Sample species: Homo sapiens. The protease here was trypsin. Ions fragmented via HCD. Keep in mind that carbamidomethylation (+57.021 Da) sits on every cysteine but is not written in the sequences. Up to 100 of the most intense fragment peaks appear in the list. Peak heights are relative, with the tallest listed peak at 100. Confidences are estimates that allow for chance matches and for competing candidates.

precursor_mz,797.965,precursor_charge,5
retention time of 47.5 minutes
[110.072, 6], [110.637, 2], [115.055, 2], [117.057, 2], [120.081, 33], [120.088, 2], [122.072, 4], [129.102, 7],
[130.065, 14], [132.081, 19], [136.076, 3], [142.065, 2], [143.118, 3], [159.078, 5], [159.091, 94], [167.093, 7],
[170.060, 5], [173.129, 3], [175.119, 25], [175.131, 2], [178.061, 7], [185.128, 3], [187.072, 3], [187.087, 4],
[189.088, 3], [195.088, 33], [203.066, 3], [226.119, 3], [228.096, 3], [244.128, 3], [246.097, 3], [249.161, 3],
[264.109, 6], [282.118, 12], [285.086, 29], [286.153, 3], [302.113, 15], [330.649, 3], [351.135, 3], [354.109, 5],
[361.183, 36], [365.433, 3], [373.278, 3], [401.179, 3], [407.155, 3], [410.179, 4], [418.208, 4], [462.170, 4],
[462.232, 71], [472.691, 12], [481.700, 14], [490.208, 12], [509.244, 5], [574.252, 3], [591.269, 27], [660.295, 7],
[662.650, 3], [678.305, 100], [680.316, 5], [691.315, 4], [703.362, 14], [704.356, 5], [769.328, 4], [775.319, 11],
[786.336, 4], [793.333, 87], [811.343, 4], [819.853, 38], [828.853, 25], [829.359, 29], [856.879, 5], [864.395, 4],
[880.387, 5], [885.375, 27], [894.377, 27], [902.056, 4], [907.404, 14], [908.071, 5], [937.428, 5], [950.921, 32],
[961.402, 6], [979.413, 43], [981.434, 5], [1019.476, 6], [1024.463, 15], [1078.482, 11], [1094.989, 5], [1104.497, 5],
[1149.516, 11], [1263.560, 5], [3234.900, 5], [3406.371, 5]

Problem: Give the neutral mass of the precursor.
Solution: That works out to 3984.789 Da: (m/z − 1.00728) × 5.

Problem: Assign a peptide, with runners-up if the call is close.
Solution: GHSGAVMELHYNTDGSMLFSASTDKTVAVWDSETGER
ID confidence: 99%

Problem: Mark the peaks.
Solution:
110.072  imm H
120.081  imm F
136.076  imm Y
159.078  internal SA
159.091  imm W
167.093  a2
175.119  y1
187.072  internal GE
189.088  internal ST
195.088  b2
203.066  internal DS
244.128  internal DK
264.109  b3-H2O
282.118  b3
286.153  y2-H2O
302.113  internal WD
330.649  y6-H2O^2
361.183  y3
401.179  internal VWD
410.179  b5
462.232  y4
481.700  y8-NH3^2
490.208  y8^2
509.244  b6
574.252  y5-NH3
591.269  y5
660.295  y6-H2O
678.305  y6
769.328  b8
775.319  y7-H2O
793.333  y7
819.853  b16-H2O^2
828.853  b16^2
829.359  b16^2 13C
864.395  b9-H2O
885.375  b17-H2O^2
894.377  b17^2
950.921  b18^2
961.402  y8-H2O
979.413  y8
1019.476  b10
1024.463  b19^2
1078.482  y9
1149.516  y10

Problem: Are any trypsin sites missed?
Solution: 1 missed, following K25.

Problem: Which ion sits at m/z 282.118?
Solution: That peak, m/z 282.118, is b3: the first 3 residues (GHS), charge 1+.

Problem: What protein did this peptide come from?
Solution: U5 small nuclear ribonucleoprotein 40 kDa protein (SNRNP40, Q96DI7), residues 107 to 143.

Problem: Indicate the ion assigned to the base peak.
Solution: The annotation at m/z 678.305 is y6, which stands for the last 6 residues (SETGER), charge 1+.